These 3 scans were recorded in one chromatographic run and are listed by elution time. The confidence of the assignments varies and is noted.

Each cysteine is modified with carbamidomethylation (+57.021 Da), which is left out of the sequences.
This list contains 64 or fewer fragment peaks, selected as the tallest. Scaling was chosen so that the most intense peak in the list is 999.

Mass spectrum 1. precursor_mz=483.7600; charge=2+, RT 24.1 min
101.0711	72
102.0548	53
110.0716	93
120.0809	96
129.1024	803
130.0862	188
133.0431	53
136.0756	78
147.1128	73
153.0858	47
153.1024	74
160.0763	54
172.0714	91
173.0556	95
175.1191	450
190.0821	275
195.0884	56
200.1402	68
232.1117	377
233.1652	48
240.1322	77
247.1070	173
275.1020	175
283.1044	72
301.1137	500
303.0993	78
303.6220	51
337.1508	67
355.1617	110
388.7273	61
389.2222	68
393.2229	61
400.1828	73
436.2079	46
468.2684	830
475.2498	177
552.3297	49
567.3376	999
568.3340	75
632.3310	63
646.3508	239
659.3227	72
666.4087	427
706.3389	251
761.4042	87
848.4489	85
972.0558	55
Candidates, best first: unidentified

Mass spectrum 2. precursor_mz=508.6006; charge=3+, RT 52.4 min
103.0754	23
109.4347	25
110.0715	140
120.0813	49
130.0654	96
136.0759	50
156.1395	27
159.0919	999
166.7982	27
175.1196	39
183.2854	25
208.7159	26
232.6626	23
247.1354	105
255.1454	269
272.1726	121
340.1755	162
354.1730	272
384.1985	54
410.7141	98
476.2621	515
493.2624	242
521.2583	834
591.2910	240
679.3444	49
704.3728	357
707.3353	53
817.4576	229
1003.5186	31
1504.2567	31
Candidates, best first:
* YSVEDLLISHGYK (prob. 0.50)
* something else (prob. 0.50)
Annotation: y6 (704.3728) | y5 (591.2910) | y7 (817.4576) | imm H (110.0715) | b6 (707.3353) | imm Y (136.0759)

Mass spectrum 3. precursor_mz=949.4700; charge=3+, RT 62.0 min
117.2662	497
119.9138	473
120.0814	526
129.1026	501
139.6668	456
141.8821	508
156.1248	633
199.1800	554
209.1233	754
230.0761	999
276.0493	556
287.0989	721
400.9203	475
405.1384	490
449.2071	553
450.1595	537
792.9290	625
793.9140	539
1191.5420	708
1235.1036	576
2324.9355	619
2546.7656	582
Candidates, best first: no confident match

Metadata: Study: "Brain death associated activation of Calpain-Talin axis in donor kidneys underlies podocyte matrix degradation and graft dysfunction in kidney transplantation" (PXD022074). The sample analysed here came from Homo sapiens. Biopsies homogenised in RIPA with inhibitors; pools of five per outcome separated by SDS-PAGE, lanes cut into horizontal slices, in-gel reduction, alkylation and trypsin digestion; nano-UHPLC-MS/MS on Q Exactive HF, label-free. Experimental condition: run type: fraction series; material: kidney cortex biopsy, pooled; fraction: gel slice 19. Peptides were generated by digestion with trypsin. Mass spectrometer used: Q Exactive HF.